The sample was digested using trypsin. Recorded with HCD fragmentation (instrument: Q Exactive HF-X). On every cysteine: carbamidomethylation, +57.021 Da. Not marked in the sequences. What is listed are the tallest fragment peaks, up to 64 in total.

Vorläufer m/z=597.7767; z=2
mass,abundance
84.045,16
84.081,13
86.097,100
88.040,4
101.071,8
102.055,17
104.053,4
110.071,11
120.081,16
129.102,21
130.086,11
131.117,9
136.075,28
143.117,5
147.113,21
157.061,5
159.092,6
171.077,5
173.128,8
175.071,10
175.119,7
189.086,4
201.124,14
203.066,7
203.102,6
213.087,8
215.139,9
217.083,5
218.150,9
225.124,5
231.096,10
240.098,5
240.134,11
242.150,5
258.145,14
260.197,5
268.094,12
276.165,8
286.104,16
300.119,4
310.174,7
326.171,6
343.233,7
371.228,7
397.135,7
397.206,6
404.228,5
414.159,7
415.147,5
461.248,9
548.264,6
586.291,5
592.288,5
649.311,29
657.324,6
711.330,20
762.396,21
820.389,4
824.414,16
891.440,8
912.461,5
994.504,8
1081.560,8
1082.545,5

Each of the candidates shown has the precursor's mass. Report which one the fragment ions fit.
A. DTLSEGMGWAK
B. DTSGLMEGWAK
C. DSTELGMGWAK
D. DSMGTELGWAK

Best fit: C
Looking at matched b and y ions, we get 7 for A, 6 for B, 9 for C and 5 for D.

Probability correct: 99%
Peak identities: 84.045: E-H2O immonium; 84.081: K-NH3 immonium; 86.097: L/I immonium; 88.040: a1; 102.055: E immonium; 104.053: M immonium; 129.102: y1-H2O; 130.086: y1-NH3; 147.113: y1; 159.092: W immonium; 171.077: int(ST-H2O); 175.071: a2; 189.086: int(ST); 201.124: y2-NH3; 203.066: b2; 203.102: int(TE-CO); 213.087: int(TE-H2O); 218.150: y2; 231.096: int(TE); 286.104: b3-H2O; 404.228: y3; 415.147: b4-H2O; 461.248: y4; 592.288: y5; 649.311: y6; 762.396: y7; 891.440: y8